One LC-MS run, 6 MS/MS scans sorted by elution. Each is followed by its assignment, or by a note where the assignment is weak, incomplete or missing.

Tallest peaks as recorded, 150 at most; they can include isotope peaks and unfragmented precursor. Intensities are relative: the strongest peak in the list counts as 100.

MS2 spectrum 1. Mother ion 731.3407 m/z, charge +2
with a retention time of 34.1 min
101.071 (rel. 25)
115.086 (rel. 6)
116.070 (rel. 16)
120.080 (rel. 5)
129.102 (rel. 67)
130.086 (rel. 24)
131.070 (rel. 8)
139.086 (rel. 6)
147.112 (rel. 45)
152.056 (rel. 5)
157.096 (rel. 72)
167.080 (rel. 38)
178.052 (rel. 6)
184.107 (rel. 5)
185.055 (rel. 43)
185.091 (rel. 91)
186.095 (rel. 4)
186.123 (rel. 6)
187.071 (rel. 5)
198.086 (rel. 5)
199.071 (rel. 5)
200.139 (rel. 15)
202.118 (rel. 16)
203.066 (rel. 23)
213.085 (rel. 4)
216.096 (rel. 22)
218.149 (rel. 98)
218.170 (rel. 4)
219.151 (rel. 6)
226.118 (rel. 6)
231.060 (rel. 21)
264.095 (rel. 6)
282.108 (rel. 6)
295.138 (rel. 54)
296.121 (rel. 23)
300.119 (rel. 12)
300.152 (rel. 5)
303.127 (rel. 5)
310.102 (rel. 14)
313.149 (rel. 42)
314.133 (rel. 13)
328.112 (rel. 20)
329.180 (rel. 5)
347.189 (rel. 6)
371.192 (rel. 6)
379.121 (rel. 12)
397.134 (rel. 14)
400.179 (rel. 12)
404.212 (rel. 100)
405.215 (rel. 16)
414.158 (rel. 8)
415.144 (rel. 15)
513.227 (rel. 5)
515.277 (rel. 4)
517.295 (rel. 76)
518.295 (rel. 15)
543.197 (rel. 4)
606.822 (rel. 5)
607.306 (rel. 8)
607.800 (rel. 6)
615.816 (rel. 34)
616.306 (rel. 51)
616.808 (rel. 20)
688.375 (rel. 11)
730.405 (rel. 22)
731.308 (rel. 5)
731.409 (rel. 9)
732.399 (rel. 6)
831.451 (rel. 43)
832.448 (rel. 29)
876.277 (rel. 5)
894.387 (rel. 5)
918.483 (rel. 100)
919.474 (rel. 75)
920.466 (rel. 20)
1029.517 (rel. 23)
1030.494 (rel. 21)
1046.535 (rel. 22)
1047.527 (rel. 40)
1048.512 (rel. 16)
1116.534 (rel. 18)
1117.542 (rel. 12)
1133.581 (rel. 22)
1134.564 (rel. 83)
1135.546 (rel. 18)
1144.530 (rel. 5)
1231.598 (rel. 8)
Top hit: DDPSQ(+0.98)STNVLGEAK (confidence 0.75); or DDPSQSTN(+0.98)VLGEAK (confidence 0.15)
The peaks do not settle the modification site.
Peak annotations (first sequence): 129.102 is y1-H2O, 130.086 is y1-NH3, 147.112 is y1, 157.096 is PS-CO internal, 167.080 is PS-H2O internal, 185.091 is PS internal, 186.095 is PS internal isotope, 187.071 is GE internal, 198.086 is TN-H2O internal, 200.139 is y2-H2O, 203.066 is a2, 213.085 is DP internal, 216.096 is TN internal, 218.149 is y2, 219.151 is y2 isotope, 231.060 is b2, 296.121 is PSQ(+0.98)-H2O internal, 300.119 is a3, 300.152 is LGE internal, 303.127 is STN internal, 310.102 is b3-H2O, 314.133 is PSQ(+0.98) internal, 328.112 is b3, 329.180 is y3-H2O, 347.189 is y3, 371.192 is LGEA internal, 397.134 is b4-H2O, 404.212 is y4, 405.215 is y4 isotope, 415.144 is b4, 517.295 is y5, 518.295 is y5 isotope, 607.306 is y12-H2O^2+, 607.800 is y12-NH3^2+, 616.306 is y12^2+, 616.808 is y12^2+ isotope, 831.451 is y8, 832.448 is y8 isotope, 918.483 is y9, 1029.517 is y10-H2O, 1030.494 is y10-NH3, 1047.527 is y10, 1134.564 is y11, 1231.598 is y12

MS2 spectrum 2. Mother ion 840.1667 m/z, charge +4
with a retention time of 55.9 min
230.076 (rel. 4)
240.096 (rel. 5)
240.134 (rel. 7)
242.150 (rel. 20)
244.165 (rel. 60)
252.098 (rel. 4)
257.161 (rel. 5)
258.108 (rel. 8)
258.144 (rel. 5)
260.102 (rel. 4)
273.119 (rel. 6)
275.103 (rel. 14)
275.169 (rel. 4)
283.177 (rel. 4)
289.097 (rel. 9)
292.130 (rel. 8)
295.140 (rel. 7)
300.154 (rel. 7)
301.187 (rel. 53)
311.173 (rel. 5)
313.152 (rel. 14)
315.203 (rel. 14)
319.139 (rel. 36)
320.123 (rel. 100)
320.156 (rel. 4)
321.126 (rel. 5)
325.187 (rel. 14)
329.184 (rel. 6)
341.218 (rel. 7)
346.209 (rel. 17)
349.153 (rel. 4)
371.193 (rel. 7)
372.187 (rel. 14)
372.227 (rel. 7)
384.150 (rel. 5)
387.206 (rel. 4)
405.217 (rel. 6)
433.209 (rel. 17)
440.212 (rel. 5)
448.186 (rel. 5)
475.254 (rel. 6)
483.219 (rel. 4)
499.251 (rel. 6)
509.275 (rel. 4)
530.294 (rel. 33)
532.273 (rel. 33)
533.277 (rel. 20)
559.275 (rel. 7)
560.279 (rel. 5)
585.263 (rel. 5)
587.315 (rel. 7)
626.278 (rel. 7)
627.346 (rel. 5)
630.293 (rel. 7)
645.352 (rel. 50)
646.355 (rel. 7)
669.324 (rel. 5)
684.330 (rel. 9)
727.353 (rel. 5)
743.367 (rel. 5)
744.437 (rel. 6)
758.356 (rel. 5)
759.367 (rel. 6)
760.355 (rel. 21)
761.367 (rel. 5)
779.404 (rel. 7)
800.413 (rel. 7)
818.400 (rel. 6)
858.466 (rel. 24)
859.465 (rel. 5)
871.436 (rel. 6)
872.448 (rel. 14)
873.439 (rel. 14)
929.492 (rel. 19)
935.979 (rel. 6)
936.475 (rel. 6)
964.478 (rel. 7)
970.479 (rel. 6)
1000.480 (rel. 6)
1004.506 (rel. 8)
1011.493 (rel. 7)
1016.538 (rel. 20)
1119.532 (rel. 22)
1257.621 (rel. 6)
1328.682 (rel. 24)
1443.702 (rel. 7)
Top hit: NGFIQSLKDDPSQSANVLGEAQK(+58.01)LNDSQAPK (confidence 0.30)
Peak annotations: 244.165 is y2, 315.203 is y3, 319.139 is b3, 530.294 is y5, 630.293 is b6-NH3, 743.367 is b7-NH3, 759.367 is y7, 872.448 is y8, 964.478 is y18^2+, 1257.621 is y11, 1443.702 is y13

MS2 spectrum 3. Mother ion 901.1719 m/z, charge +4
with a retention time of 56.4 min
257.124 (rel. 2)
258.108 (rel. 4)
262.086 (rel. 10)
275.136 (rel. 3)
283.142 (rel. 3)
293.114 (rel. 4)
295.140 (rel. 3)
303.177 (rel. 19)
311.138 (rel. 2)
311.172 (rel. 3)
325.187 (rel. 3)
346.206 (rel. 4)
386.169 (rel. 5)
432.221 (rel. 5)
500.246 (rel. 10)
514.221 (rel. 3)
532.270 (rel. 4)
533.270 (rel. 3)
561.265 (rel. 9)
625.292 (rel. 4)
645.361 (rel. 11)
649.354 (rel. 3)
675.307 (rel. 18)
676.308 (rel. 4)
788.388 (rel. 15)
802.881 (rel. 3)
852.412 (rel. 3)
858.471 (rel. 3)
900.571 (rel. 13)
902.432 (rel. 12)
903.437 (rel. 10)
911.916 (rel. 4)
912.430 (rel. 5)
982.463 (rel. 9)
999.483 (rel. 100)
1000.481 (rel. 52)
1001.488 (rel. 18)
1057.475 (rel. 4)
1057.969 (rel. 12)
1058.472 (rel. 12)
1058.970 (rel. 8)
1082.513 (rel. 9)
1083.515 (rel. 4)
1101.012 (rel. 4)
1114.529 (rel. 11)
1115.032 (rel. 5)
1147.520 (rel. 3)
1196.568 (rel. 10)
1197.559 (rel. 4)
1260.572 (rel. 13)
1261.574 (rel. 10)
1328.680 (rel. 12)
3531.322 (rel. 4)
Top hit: ADAQQNKFNKDQ(+0.98)QSAFYEILNM(+15.99)PNLNEEQR picked at isotope +1 (confidence 0.90)
Peak annotations: 257.124 is QQ internal, 258.108 is b3, 262.086 is NM(+15.99) internal, 283.142 is FY-CO internal, 293.114 is YE internal, 303.177 is y2, 311.138 is FY internal, 325.187 is PNL internal, 386.169 is b4, 432.221 is y3, 500.246 is y8^2+, 514.221 is b5, 561.265 is y4, 675.307 is y5, 676.308 is y5 isotope, 788.388 is y6, 802.881 is b14^2+, 911.916 is b16^2+, 982.463 is y8-NH3, 999.483 is y8, 1000.481 is y8 isotope, 1001.488 is y8 2nd isotope, 1057.969 is b18^2+, 1058.472 is b18^2+ isotope, 1058.970 is b18^2+ 2nd isotope, 1114.529 is b19^2+, 1115.032 is b19^2+ isotope, 1196.568 is y10-CH4SO, 1260.572 is b11, 1261.574 is b11 isotope

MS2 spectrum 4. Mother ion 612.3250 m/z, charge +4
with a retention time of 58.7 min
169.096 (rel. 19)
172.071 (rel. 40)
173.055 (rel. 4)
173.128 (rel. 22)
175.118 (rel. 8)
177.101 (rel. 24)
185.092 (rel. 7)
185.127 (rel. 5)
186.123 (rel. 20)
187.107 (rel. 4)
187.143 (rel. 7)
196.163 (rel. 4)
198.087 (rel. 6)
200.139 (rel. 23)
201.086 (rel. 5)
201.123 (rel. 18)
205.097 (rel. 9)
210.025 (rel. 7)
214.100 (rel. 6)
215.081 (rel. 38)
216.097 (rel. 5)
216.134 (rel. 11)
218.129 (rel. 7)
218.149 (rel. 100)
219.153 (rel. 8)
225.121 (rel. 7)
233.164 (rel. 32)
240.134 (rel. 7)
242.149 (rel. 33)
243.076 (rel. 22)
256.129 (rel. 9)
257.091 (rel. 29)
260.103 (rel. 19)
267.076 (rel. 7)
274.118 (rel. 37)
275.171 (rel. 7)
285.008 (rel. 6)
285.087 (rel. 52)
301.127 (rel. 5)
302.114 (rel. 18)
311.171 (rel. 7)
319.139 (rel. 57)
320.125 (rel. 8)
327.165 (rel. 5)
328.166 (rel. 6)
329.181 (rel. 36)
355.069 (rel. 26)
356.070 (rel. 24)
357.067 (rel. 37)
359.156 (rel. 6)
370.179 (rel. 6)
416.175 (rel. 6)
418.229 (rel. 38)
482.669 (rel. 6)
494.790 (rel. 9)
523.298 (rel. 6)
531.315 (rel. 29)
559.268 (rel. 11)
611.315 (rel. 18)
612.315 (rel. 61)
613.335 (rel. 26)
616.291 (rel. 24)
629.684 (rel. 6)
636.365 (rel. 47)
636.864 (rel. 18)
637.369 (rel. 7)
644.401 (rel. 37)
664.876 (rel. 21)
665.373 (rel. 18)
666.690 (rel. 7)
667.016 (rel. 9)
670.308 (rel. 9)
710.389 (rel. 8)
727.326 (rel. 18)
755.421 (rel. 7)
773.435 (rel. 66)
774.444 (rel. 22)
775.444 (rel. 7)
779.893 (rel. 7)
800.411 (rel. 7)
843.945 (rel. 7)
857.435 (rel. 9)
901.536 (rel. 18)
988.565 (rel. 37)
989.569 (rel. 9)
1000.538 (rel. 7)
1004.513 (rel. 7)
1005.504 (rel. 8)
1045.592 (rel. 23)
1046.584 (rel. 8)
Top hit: NGFIQSLK(+57.02)DDPSVSKEILAEAK (confidence 0.25); or NGFIQSLKD(+57.02)DPSVSKEILAEAK (confidence 0.20); or NGFIQSLKDD(+57.02)PSVSKEILAEAK (confidence 0.20)
The peaks do not settle the modification site.
Peak annotations (first sequence): 169.096 is SV-H2O internal, 172.071 is b2, 177.101 is GF-CO internal, 185.092 is PS internal, 185.127 is LA internal, 187.107 is SV internal, 198.087 is QS-H2O internal, 200.139 is y2-H2O, 201.086 is AE internal, 201.123 is y2-NH3, 205.097 is GF internal, 216.097 is QS internal, 216.134 is SK internal, 218.149 is y2, 219.153 is y2 isotope, 242.149 is IQ internal, 301.127 is b3-H2O, 302.114 is b3-NH3, 319.139 is b3, 329.181 is y3-H2O, 416.175 is K(+57.02)DD internal, 418.229 is y4, 494.790 is y9^2+, 531.315 is y5, 629.684 is y17^3+, 636.365 is y12^2+, 636.864 is y12^2+ isotope, 637.369 is y12^2+ 2nd isotope, 644.401 is y6, 755.421 is y7-H2O, 773.435 is y7, 774.444 is y7 isotope, 775.444 is y7 2nd isotope, 843.945 is y15^2+, 901.536 is y8, 988.565 is y9, 989.569 is y9 isotope

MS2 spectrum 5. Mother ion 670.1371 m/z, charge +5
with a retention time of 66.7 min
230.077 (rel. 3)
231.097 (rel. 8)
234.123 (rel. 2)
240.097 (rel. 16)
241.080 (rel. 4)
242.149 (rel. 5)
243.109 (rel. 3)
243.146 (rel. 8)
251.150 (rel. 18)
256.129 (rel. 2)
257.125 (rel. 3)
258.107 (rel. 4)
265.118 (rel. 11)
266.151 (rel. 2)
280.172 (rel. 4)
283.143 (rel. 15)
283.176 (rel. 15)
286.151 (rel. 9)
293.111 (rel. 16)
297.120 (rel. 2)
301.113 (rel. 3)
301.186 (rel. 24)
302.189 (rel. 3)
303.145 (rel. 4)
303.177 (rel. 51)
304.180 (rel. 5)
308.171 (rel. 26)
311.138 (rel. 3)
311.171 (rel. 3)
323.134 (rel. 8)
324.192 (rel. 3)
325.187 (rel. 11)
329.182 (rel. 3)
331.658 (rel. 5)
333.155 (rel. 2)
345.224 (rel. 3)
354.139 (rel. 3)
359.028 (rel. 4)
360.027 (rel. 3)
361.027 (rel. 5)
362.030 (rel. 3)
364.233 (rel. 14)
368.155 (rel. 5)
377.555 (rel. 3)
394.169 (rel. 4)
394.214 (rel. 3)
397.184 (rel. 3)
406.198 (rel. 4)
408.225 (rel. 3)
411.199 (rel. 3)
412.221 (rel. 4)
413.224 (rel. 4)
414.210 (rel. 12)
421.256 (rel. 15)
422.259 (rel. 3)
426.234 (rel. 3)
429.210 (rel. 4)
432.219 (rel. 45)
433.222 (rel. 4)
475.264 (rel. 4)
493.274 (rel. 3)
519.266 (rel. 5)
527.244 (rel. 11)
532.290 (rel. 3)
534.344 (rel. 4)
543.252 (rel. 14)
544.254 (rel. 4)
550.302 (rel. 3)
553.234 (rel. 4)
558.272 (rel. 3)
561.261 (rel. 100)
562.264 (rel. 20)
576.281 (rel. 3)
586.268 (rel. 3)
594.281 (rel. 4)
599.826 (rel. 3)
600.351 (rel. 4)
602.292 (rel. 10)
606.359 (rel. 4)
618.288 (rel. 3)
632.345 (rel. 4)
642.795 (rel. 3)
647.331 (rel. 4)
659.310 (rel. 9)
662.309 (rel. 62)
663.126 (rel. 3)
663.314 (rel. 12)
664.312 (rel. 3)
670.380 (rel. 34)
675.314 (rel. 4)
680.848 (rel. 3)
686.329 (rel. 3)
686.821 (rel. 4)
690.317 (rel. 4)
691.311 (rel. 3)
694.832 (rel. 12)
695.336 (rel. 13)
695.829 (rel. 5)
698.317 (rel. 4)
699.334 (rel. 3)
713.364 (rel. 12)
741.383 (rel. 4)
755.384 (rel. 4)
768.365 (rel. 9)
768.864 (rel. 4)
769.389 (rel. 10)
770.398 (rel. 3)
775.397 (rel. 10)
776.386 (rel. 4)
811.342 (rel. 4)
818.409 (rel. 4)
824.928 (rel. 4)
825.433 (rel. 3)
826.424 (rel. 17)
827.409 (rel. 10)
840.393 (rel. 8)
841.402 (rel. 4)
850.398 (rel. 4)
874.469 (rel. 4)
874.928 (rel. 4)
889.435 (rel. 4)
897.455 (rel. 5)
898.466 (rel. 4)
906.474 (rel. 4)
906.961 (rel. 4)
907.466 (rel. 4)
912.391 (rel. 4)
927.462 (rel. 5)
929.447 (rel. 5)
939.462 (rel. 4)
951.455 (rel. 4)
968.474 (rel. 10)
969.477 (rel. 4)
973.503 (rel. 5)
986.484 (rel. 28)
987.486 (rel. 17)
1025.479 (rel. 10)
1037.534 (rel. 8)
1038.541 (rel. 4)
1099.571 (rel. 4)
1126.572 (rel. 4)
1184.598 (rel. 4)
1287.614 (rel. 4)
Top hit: ADNKFNKEQQNAFYEILH(+57.02)LPNLTEEQR (confidence 0.70)
Peak annotations: 230.077 is DN internal, 231.097 is TE internal, 240.097 is EQ-H2O internal, 243.109 is QN internal, 243.146 is NK internal, 257.125 is QQ internal, 258.107 is EQ internal, 265.118 is YE-CO internal, 283.143 is FY-CO internal, 286.151 is y2-NH3, 293.111 is YE internal, 301.113 is b3, 303.177 is y2, 304.180 is y2 isotope, 308.171 is LH(+57.02) internal, 311.138 is FY internal, 311.171 is NLT-H2O internal, 325.187 is LPN internal, 329.182 is NLT internal, 331.658 is y5^2+, 333.155 is NAF internal, 406.198 is YEI internal, 411.199 is b4-H2O, 414.210 is y3-H2O, 421.256 is ILH(+57.02) internal, 422.259 is ILH(+57.02) internal isotope, 426.234 is PNLT internal, 429.210 is b4, 432.219 is y3, 433.222 is y3 isotope, 519.266 is H(+57.02)LPN internal, 543.252 is y4-H2O, 544.254 is y4-H2O isotope, 558.272 is b5-H2O, 561.261 is y4, 562.264 is y4 isotope, 576.281 is b5, 602.292 is b10^2+, 647.331 is y10^2+, 659.310 is b11^2+, 662.309 is y5, 663.314 is y5 isotope, 664.312 is y5 2nd isotope, 690.317 is b6, 694.832 is b12^2+, 695.336 is b12^2+ isotope, 768.365 is b13^2+, 768.864 is b13^2+ isotope, 775.397 is y6, 818.409 is b7, 824.928 is y13^2+, 825.433 is y13^2+ isotope, 889.435 is y7, 897.455 is y14-H2O^2+, 906.474 is y14^2+, 929.447 is b8-H2O, 968.474 is y8-H2O, 969.477 is y8-H2O isotope, 986.484 is y8, 987.486 is y8 isotope, 1099.571 is y9

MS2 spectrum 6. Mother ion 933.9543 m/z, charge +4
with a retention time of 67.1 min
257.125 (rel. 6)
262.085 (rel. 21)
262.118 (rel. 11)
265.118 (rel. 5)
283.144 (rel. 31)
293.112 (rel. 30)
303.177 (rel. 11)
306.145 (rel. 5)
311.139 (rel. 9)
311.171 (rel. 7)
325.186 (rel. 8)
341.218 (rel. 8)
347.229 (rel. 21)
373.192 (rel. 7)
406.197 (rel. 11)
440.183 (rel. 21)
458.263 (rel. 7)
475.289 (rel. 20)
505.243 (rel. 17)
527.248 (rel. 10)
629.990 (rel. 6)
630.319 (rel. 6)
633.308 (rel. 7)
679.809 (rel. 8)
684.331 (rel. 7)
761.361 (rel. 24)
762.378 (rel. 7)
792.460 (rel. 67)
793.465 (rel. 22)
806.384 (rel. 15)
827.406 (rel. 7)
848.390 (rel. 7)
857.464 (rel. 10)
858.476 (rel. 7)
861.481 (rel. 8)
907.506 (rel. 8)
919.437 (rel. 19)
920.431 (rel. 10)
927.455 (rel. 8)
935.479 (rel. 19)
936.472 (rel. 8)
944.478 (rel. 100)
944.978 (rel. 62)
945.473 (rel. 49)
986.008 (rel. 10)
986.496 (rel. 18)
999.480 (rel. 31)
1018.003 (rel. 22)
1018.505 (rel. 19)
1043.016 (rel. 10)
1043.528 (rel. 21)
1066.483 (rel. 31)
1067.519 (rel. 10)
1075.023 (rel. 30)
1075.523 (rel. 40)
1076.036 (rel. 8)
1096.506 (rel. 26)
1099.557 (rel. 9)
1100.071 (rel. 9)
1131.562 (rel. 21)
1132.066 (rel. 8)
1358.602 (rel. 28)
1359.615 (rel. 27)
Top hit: FNKDQQSAFYEILNM(+15.99)PNLNEEQRN(+0.98)GFIQSLK (confidence 0.80); or FNKDQQSAFYEILNM(+15.99)PN(+0.98)LNEEQRNGFIQSLK (confidence 0.05); or FNKDQQSAFYEILNM(+15.99)PNLN(+0.98)EEQRNGFIQSLK (confidence 0.05)
The peaks do not settle the modification site.
Peak annotations (first sequence): 257.125 is QQ internal, 262.085 is NM(+15.99) internal, 262.118 is b2, 265.118 is YE-CO internal, 283.144 is FY-CO internal, 293.112 is YE internal, 306.145 is SAF internal, 311.139 is FY internal, 325.186 is PNL internal, 341.218 is ILN internal, 347.229 is y3, 373.192 is b3-NH3, 406.197 is YEI internal, 440.183 is FYE internal, 458.263 is y4-NH3, 475.289 is y4, 505.243 is b4, 629.990 is y16^3+, 630.319 is y16^3+ isotope, 633.308 is b5, 679.809 is b11^2+, 761.361 is b6, 792.460 is y7, 793.465 is y7 isotope, 848.390 is b7, 919.437 is b8, 944.478 is y16^2+, 944.978 is y16^2+ isotope, 945.473 is y16^2+ 2nd isotope, 986.008 is y17-CH4SO^2+, 1018.003 is y17^2+, 1018.505 is y17^2+ isotope, 1043.016 is y18-CH4SO^2+, 1066.483 is b9, 1075.023 is y18^2+, 1075.523 is y18^2+ isotope, 1131.562 is y19^2+, 1132.066 is y19^2+ isotope, 1358.602 is b11, 1359.615 is b11 isotope

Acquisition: Biological source: Homo sapiens. The sample: strain: WiT49; material: cell lysate immunoprecipitate; genotype: CTCF overexpression; treatment: anti-CTCF immunoprecipitation; lysate pretreatment: none. Proteins were subjected to digestion with trypsin. Instrument: Q Exactive HF (fragmentation by HCD).